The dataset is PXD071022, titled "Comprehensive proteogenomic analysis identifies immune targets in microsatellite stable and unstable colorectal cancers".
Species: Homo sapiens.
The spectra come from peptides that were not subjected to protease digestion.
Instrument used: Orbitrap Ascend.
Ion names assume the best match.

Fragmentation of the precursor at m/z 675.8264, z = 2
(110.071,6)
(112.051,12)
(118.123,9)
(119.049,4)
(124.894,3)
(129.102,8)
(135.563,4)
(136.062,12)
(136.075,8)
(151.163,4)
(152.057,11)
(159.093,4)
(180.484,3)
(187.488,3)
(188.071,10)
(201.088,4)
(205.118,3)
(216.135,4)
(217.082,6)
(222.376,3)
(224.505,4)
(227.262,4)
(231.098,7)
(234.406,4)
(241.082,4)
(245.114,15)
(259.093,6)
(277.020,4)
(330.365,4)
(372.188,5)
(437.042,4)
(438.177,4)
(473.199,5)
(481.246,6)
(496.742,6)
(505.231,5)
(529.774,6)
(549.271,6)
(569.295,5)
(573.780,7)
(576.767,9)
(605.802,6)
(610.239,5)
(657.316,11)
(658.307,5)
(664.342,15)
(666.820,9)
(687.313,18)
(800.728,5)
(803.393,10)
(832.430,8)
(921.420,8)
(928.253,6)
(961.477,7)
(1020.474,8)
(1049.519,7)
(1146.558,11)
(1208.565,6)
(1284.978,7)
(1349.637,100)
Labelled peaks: {"immonium H": 110.071, "immonium W": 159.093, "b2": 201.088, "b9 2+": 481.246, "b11 2+": 573.780, "b6": 664.342, "p-H2O 2+": 666.820, "y6": 687.313, "b8": 832.430, "y8": 921.420, "b9": 961.477, "y9": 1049.519, "b11": 1146.558}
Likeliest peptide: AETKPHPAEGQW - firm
Formula: C60H87N17O19 | Calculated monoisotopic mass: 1349.6364 Da | Precursor mass error: +1.4 ppm | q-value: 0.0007 | Protein match: Tapasin-related protein (TAPBPL, Q9BX59) | Organism: Homo sapiens | Observed mass: 1349.638 Da